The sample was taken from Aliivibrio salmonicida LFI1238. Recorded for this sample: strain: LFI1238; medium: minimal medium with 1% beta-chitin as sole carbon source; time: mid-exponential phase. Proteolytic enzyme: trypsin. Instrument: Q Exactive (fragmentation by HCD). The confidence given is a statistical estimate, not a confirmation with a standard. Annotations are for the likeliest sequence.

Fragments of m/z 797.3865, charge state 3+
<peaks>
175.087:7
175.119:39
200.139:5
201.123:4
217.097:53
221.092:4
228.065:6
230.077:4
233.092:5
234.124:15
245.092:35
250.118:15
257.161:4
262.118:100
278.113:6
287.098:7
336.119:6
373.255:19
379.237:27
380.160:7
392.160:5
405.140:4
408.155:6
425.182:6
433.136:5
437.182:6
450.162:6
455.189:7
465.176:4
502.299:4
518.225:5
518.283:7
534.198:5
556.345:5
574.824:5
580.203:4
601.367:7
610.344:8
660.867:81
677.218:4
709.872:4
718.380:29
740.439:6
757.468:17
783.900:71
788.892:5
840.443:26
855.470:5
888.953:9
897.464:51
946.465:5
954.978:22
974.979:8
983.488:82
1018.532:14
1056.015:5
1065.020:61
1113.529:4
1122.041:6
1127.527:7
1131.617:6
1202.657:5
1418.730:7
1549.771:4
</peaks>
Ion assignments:
175.119 → y1
221.092 → internal-YG
230.077 → internal-DN
234.124 → a2
245.092 → b2-NH3
250.118 → internal-NY-CO
257.161 → y2-NH3
262.118 → b2
278.113 → internal-NY
287.098 → internal-GDN
336.119 → internal-YGD
373.255 → y3
379.237 → y6²⁺
408.155 → b3-NH3
425.182 → b3
450.162 → internal-NYGD
465.176 → b4-NH3
502.299 → y4
518.283 → y8²⁺
574.824 → y9²⁺
580.203 → b5-NH3
601.367 → y5
610.344 → y10²⁺
660.867 → y11²⁺
709.872 → y12-NH3²⁺
718.380 → y12²⁺
740.439 → y6-NH3
757.468 → y6
783.900 → y13²⁺
840.443 → y14²⁺
855.470 → y7-NH3
888.953 → y15-NH3²⁺
897.464 → y15²⁺
946.465 → y16-NH3²⁺
954.978 → y16²⁺
974.979 → y17-NH3²⁺
983.488 → y17²⁺
1018.532 → y8-NH3
1056.015 → y18-H2O²⁺
1065.020 → y18²⁺
1113.529 → y19-NH3²⁺
1122.041 → y19²⁺
1131.617 → y9-NH3
1202.657 → y10-NH3
1418.730 → y12-NH3
1549.771 → y13-NH3
Sequence: FNYGDNLMDTAIYDRVEVVR [very high]
Modified residues: none | Theoretical neutral mass: 2389.1372 Da | Error: +0.2 ppm | Cleavages seen: 17 of 19 | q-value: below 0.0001 | Protein: TonB-dependent iron-siderophore receptor (VSAL_I0137, B6EP95) | Species: Aliivibrio salmonicida | Precursor neutral mass: 2389.138 Da